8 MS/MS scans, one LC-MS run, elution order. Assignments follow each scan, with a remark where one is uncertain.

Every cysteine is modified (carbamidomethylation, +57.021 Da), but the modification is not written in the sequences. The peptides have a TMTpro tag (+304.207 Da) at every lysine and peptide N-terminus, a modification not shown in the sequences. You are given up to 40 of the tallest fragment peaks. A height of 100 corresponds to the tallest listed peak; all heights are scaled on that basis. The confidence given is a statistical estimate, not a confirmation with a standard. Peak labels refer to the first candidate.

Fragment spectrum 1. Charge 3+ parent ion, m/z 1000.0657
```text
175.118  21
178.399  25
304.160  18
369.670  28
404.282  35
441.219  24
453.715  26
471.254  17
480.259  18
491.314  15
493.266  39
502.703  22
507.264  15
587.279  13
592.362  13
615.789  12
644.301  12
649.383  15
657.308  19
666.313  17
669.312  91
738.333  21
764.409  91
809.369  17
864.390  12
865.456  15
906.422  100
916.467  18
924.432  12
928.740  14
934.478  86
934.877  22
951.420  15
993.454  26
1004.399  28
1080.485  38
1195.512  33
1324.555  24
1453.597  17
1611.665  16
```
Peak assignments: 906.422 is y8-H3PO4, 764.409 is b5, 669.312 is y5, 934.478 is b7-H3PO4, 1080.485 is y10-H3PO4, 404.282 is b1, 1195.512 is y11-H3PO4, 1004.399 is y8, 369.670 is y6-H3PO4(2+), 993.454 is y9-H3PO4, 453.715 is y8-H3PO4(2+), 441.219 is y3, 1324.555 is y12-H3PO4, 934.877 is y17-H3PO4(2+), 502.703 is y8(2+), 175.118 is y1, 738.333 is y6-H3PO4, 304.160 is y2, 809.369 is y7-H3PO4, 1453.597 is y13-H3PO4, 1611.665 is y15-H3PO4, 491.314 is b2, 865.456 is b6, 649.383 is b4, 592.362 is b3
Top hit: VSTGDTS[Phospho]PCGTEEDSSPAS[Phospho]PMHER
Chance of being right: 99%

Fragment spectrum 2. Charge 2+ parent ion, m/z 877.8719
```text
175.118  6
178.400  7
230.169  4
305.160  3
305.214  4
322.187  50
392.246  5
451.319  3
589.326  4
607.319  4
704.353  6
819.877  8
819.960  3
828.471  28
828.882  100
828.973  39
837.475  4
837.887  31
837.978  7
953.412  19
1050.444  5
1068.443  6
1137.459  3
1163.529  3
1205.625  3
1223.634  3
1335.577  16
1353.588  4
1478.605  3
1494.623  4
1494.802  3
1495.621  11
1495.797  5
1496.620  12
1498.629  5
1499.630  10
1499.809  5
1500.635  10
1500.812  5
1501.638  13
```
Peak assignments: 828.882 is p-H3PO4(2+), 322.187 is y2, 953.412 is y8, 1335.577 is b10-H3PO4, 704.353 is b4-H3PO4, 1068.443 is y9, 175.118 is y1, 1050.444 is b7-H3PO4, 392.246 is b1, 607.319 is y5, 305.214 is intact tag, 589.326 is b3-H3PO4, 305.160 is y2-NH3, 1137.459 is y10-H3PO4, 1163.529 is b8-H3PO4
Top hit: SQS[Phospho]DCGELGDFR
Chance of being right: 98%

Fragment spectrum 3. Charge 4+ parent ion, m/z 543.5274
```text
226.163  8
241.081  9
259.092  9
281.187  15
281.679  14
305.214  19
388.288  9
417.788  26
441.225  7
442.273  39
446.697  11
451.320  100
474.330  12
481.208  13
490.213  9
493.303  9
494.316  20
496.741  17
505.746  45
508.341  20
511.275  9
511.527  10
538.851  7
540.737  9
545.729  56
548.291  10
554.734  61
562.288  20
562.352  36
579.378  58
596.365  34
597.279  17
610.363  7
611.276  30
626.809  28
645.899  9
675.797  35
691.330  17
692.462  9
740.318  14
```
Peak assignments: 451.320 is y1, 554.734 is b7(2+), 579.378 is y2, 545.729 is b7-H2O(2+), 505.746 is b7-H3PO4(2+), 442.273 is b1, 562.352 is y2-NH3, 675.797 is b9(2+), 611.276 is b8(2+), 626.809 is b9-H3PO4(2+), 562.288 is b8-H3PO4(2+), 305.214 is intact tag, 691.330 is b10-H3PO4(2+), 281.679 is y2-NH3(2+), 740.318 is b10(2+), 481.208 is b6-H2O(2+), 446.697 is b5(2+), 241.081 is int. EE-H2O, 692.462 is y3, 490.213 is b6(2+), 259.092 is int. EE, 226.163 is y1(2+), 441.225 is b6-H3PO4(2+), 610.363 is b3
Top hit: HPAS[Phospho]DSEIEELQK
Chance of being right: 80%
Competing matches: HPASDS[Phospho]EIEELQK, 20%
The peaks do not settle the modification site.

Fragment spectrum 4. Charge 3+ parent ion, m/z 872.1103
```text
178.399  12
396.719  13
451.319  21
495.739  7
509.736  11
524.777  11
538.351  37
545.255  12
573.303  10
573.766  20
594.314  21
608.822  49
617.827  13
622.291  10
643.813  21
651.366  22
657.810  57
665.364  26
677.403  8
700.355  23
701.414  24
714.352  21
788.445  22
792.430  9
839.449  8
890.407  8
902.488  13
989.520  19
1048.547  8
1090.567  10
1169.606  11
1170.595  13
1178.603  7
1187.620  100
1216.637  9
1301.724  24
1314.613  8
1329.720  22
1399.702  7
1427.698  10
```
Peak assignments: 1187.620 is y8, 657.810 is b9(2+), 608.822 is b9-H3PO4(2+), 538.351 is y2, 665.364 is b10-H3PO4(2+), 701.414 is y3, 788.445 is y4, 1329.720 is b10-H3PO4, 594.314 is y8(2+), 714.352 is b10(2+), 451.319 is y1, 573.766 is b7(2+), 989.520 is y6, 902.488 is y5, 396.719 is b4-H3PO4(2+), 1170.595 is y8-NH3, 545.255 is b6(2+), 524.777 is b7-H3PO4(2+), 1169.606 is y8-H2O, 509.736 is b5(2+), 1427.698 is b10, 1090.567 is y7, 622.291 is b8(2+), 573.303 is b8-H3PO4(2+), 1216.637 is b9-H3PO4, 792.430 is b4-H3PO4, 1048.547 is b7-H3PO4, 677.403 is b3-H3PO4, 890.407 is b4, 1314.613 is b9, 839.449 is p-H3PO4(3+), 1399.702 is a10
Top hit: RFS[Phospho]DQAGPAIPTSNSYSK
Chance of being right: 99%

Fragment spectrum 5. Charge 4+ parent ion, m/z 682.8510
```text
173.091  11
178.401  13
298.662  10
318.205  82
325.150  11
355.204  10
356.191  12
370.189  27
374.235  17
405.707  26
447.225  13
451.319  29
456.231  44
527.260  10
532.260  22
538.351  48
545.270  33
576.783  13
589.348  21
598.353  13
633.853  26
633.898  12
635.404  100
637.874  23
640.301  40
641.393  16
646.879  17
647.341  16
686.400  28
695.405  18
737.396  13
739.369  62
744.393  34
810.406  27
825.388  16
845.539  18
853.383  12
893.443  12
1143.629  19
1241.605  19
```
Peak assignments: 635.404 is y3, 318.205 is y3(2+), 739.369 is b4, 538.351 is y2, 640.301 is b3, 744.393 is y11(2+), 451.319 is y1, 810.406 is b5, 1143.629 is b10-H3PO4, 1241.605 is b10, 845.539 is y5, 695.405 is y11-H3PO4(2+), 646.879 is y10-H3PO4(2+), 641.393 is b4-H3PO4, 647.341 is y9(2+), 598.353 is y9-H3PO4(2+), 893.443 is b6-H2O, 173.091 is int. AT
Top hit: S[Phospho]PAVATSTAAPPPPSS[Phospho]PLPSK
Chance of being right: 75%
Competing matches: S[Phospho]PAVATSTAAPPPPS[Phospho]SPLPSK, 20%
The peaks do not settle the modification site.

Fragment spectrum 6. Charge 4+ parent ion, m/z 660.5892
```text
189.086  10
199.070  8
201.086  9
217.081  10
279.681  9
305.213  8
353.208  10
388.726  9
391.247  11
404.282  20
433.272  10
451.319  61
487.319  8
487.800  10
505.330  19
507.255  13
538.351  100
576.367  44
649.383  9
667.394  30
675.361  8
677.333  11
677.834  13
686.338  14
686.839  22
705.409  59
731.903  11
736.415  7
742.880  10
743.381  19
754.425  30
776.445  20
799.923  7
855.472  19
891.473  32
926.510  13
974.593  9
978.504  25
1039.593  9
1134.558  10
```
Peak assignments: 538.351 is y2, 451.319 is y1, 705.409 is b4, 576.367 is b3, 891.473 is b6, 667.394 is y3, 754.425 is y4, 978.504 is b7, 776.445 is b5, 404.282 is b1, 505.330 is b2, 855.472 is y5, 926.510 is y6, 189.086 is int. TS, 1134.558 is b9-H3PO4, 217.081 is int. SE, 201.086 is int. AE, 649.383 is y3-H2O, 1039.593 is y7, 305.213 is intact tag, 199.070 is int. SE-H2O, 487.319 is b2-H2O, 736.415 is y4-H2O
Top hit: VTAEADSSS[Phospho]PTGILATSESK
Chance of being right: 75%
Competing matches: VTAEADSS[Phospho]SPTGILATSESK, 20%; VTAEADSSSPT[Phospho]GILATSESK, 5%
The peaks do not settle the modification site.

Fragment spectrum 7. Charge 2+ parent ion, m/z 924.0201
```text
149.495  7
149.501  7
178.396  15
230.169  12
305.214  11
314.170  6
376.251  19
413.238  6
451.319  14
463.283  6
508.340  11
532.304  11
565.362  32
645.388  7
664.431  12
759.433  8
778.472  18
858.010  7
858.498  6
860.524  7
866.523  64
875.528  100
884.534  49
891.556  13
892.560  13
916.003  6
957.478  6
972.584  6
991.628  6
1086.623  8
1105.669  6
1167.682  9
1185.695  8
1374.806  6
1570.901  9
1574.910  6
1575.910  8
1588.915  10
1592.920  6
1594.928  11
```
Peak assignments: 565.362 is y3, 376.251 is b1, 778.472 is y5, 451.319 is y1, 892.560 is y6 13C, 891.556 is y6, 664.431 is y4, 532.304 is b3-H3PO4, 305.214 is intact tag, 508.340 is y2, 759.433 is b5-H3PO4, 645.388 is b4-H3PO4, 858.498 is b6-H3PO4, 463.283 is b2
Top hit: ASS[Phospho]LNVLNVGGK
Chance of being right: 98%

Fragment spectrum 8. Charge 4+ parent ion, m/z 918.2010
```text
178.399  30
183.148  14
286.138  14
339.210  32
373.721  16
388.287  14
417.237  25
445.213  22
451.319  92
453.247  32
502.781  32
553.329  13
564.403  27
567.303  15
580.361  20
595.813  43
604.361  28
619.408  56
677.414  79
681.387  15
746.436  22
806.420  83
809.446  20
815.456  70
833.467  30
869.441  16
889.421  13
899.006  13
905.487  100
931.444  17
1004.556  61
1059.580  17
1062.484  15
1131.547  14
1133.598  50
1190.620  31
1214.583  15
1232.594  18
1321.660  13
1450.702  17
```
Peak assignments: 905.487 is b6, 451.319 is y1, 806.420 is b5, 677.414 is y3, 1004.556 is b7, 1133.598 is b8, 339.210 is y3(2+), 1190.620 is b9, 833.467 is y5-H3PO4, 604.361 is b3, 417.237 is y5-H3PO4(2+), 746.436 is y4-H3PO4, 580.361 is y2, 1450.702 is b11, 931.444 is y5, 373.721 is y4-H3PO4(2+), 1062.484 is y6, 286.138 is int. VEG, 1321.660 is b10
Top hit: EGISDVVEGMELNSSITSQDVLMSS[Phospho]PEK
Chance of being right: 99%

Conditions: This sample is of Homo sapiens origin. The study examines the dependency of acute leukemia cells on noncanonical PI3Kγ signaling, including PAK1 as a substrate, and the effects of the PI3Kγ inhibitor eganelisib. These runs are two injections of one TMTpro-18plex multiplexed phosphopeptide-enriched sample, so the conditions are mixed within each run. Sample conditions: extract: phosphopeptide enrichment (Fe-NTA). The proteins had been digested by trypsin. The spectra come from Orbitrap Fusion Lumos, and fragmentation was by HCD.